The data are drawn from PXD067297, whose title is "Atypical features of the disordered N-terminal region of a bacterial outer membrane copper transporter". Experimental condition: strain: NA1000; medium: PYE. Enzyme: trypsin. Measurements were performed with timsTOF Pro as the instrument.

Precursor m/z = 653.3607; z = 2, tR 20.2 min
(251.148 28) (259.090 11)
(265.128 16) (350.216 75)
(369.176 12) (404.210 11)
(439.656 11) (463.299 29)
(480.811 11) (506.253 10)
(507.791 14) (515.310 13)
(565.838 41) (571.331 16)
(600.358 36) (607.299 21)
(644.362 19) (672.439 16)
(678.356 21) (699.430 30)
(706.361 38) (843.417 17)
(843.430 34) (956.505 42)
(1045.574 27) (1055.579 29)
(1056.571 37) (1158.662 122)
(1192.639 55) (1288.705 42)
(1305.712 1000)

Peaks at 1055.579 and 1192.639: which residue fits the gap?
The interval measures 137.060 and matches histidine (H), residue mass 137.059.

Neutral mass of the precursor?
Subtract 1.00728 from the m/z and multiply the result by 2: 1304.707 Da.

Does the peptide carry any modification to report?
Negative.

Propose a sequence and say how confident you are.
* IHVLHVTTKEE	99%

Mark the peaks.
251.15 b2, 259.09 y2-18, 350.22 b3, 463.30 b4, 506.25 y4, 515.31 b9^2+, 571.33 b10-17^2+, 600.36 b5, 607.30 y5, 644.36 parent-18^2+, 699.43 b6, 706.36 y6, 843.42 y7, 956.51 y8, 1055.58 y9, 1158.66 b10, 1192.64 y10, 1305.71 parent

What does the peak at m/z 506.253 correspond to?
Assignment for m/z 506.253: y4, i.e. the last 4 residues (TKEE), charge 1+.

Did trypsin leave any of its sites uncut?
missed=1; after K9.